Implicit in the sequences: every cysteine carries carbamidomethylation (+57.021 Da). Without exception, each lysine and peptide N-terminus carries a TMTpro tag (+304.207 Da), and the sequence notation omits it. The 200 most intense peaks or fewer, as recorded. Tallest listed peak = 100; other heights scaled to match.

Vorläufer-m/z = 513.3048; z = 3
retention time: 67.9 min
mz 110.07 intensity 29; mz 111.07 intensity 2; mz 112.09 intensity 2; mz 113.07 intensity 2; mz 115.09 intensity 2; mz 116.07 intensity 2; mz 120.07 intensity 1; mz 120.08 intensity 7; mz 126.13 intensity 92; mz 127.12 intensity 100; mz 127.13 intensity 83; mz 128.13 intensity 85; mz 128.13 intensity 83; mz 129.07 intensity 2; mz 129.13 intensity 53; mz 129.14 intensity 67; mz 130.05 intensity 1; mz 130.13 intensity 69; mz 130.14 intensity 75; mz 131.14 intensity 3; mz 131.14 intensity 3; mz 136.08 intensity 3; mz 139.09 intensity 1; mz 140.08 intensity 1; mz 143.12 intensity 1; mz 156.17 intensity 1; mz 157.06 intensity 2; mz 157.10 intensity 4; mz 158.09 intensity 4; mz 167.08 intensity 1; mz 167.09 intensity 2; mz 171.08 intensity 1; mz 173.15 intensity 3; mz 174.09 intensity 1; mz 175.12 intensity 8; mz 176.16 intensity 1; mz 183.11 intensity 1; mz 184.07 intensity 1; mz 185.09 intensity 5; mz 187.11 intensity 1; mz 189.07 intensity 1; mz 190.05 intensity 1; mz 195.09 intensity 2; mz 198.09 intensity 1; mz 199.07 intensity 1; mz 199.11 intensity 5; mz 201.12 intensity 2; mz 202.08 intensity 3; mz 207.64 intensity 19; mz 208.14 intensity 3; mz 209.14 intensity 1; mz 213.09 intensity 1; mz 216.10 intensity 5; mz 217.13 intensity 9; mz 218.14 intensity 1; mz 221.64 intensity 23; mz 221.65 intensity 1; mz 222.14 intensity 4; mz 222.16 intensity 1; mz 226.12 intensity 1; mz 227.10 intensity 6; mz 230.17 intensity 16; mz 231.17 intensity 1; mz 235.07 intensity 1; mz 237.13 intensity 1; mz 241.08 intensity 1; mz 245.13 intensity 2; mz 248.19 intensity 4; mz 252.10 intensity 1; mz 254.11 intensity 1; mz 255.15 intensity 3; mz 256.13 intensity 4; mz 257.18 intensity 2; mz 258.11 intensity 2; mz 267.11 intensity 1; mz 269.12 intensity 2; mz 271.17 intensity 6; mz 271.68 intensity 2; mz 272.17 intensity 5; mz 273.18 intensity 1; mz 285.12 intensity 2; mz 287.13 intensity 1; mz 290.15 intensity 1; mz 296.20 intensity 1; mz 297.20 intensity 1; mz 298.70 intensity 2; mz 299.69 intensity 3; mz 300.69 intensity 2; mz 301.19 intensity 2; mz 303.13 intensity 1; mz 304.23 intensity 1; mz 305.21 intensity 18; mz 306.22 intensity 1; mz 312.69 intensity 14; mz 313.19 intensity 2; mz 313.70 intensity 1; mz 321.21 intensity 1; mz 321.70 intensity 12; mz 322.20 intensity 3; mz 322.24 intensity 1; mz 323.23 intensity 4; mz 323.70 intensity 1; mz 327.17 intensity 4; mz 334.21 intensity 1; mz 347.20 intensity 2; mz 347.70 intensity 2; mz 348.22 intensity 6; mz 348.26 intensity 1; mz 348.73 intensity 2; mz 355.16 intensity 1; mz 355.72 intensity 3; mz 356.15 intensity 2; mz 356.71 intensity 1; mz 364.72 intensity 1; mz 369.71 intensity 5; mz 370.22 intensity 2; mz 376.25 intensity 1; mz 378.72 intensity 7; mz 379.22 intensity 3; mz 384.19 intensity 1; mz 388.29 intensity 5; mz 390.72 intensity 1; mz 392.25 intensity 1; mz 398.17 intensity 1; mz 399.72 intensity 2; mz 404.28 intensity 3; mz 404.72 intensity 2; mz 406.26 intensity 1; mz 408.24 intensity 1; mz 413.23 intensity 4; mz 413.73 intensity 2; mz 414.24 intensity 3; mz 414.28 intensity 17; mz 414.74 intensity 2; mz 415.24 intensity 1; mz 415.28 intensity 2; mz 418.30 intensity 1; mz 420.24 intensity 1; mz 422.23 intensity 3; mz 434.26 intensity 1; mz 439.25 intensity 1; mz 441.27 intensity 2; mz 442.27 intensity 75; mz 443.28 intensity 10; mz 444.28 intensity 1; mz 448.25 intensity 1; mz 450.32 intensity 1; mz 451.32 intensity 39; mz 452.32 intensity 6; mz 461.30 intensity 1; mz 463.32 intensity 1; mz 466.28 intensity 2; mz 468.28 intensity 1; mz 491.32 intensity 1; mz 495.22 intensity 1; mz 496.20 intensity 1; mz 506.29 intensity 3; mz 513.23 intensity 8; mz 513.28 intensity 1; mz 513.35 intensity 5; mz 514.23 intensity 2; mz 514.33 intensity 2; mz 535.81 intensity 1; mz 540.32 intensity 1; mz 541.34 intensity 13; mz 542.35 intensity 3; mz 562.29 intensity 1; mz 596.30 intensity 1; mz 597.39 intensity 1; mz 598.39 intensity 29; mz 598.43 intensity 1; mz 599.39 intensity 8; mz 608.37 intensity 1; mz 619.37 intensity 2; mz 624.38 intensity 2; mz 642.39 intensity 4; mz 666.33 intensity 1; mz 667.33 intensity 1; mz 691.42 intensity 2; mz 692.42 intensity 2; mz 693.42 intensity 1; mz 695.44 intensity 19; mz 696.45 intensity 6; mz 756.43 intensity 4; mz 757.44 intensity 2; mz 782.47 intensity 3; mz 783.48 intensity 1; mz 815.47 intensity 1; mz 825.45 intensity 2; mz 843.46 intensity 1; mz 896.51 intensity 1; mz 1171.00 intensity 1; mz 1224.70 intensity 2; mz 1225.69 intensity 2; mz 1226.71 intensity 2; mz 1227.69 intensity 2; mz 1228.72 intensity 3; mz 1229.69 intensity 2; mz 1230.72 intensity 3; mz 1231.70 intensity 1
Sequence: HVTNSPFK
P(correct): 99%
Other contenders: none close
Calculated mass: 1536.8910 Da | Precursor mass error: +1.0 ppm | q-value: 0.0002 | Species: Homo sapiens | Precursor neutral mass: 1536.893 Da
Annotated peaks: 110.07 (immonium H); 111.07 (immonium H 13C); 120.08 (immonium F); 126.13 (tag reporter); 127.12 (tag reporter); 127.13 (tag reporter); 128.13 (tag reporter); 128.13 (tag reporter); 129.13 (tag reporter); 129.14 (tag reporter); 130.13 (tag reporter); 130.14 (tag reporter); 131.14 (tag reporter); 131.14 (tag reporter); 157.10 (int. SP-CO); 167.08 (int. SP-H2O); 174.09 (int. NS-CO); 183.11 (int. VT-H2O); 184.07 (int. NS-H2O); 185.09 (int. SP); 198.09 (int. TN-H2O); 201.12 (int. VT); 202.08 (int. NS); 216.10 (int. TN); 217.13 (int. PF-CO); 218.14 (int. PF-CO 13C); 221.64 (b(1)++); 222.14 (b(1)++ 13C); 245.13 (int. PF); 271.17 (b(2)++); 271.68 (b(2)++ 13C); 285.12 (int. TNS-H2O); 303.13 (int. TNS); 305.21 (tag ion); 306.22 (tag ion 13C); 312.69 (b(3)-H2O++); 313.19 (b(3)-H2O++ 13C); 313.70 (b(3)-H2O++ 13C2); 321.70 (b(3)++); 322.20 (b(3)++ 13C); 348.22 (y(3)++); 348.73 (y(3)++ 13C); 369.71 (b(4)-H2O++); 370.22 (b(4)-H2O++ 13C); 378.72 (b(4)++); 379.22 (b(4)++ 13C); 413.23 (b(5)-H2O++); 413.73 (b(5)-NH3++); 414.28 (a(1)); 415.28 (a(1) 13C); 422.23 (b(5)++); 442.27 (b(1)); 443.28 (b(1) 13C); 444.28 (b(1) 13C2); 451.32 (y(1)); 452.32 (y(1) 13C); 541.34 (b(2)); 542.35 (b(2) 13C); 598.39 (y(2)); 599.39 (y(2) 13C); 624.38 (b(3)-H2O); 642.39 (b(3)); 695.44 (y(3)); 696.45 (y(3) 13C); 756.43 (b(4)); 757.44 (b(4) 13C); 782.47 (y(4)); 783.48 (y(4) 13C); 815.47 (a(5)); 825.45 (b(5)-H2O); 843.46 (b(5)); 896.51 (y(5))

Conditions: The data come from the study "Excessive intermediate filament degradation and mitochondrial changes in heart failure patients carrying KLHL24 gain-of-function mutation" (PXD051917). Source species: Homo sapiens. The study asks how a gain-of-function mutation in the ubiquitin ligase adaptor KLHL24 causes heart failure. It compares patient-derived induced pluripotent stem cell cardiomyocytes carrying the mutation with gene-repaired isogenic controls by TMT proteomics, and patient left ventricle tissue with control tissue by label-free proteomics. Cleavage enzyme: trypsin. Fragment spectra were generated by HCD and measured on Orbitrap Exploris 480.